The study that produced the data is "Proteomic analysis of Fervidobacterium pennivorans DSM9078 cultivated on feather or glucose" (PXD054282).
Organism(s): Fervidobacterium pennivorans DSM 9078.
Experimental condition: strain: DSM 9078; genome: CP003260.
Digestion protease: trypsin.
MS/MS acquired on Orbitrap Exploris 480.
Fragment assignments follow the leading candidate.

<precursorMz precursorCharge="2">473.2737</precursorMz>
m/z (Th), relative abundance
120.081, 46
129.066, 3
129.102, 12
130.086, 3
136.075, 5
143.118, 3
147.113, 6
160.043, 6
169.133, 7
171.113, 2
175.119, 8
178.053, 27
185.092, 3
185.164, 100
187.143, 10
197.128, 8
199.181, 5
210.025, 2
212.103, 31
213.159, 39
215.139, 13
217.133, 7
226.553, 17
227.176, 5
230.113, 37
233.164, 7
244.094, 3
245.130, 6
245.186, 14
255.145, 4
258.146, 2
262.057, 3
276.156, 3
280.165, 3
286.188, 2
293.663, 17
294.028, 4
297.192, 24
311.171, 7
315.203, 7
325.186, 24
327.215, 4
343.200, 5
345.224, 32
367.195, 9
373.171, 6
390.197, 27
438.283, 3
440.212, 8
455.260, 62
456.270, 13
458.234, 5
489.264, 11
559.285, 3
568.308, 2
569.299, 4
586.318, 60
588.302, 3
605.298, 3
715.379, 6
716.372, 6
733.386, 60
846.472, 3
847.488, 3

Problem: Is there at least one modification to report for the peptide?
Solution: None.

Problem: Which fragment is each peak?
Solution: y1 at 147.113; y2 at 276.156; y3 at 390.197; y4 at 489.264; y5 at 586.318; y5^2 at 293.663; y6 at 733.386; y6^2 at 367.195; y7 at 846.472; b2 at 213.159; y1-H2O at 129.102; y1-NH3 at 130.086; y2-H2O at 258.146; y3-NH3 at 373.171; y5-H2O at 568.308; y6-H2O at 715.379; a2 at 185.164; PV-CO internal at 169.133; PV internal at 197.128; FP-CO internal at 217.133; NE internal at 244.094; FP internal at 245.130; PVN internal at 311.171; PVNE internal at 440.212; imm. F at 120.081

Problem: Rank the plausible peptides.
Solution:
  VIFPVNEK (0.99)

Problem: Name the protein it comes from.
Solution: ABC-type sugar transport system, periplasmic component (Ferpe_0448, H9UAP5), residues 404 to 411.

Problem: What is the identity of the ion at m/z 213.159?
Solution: The annotation at m/z 213.159 is b2, which stands for the first 2 residues (VI), charge 1+.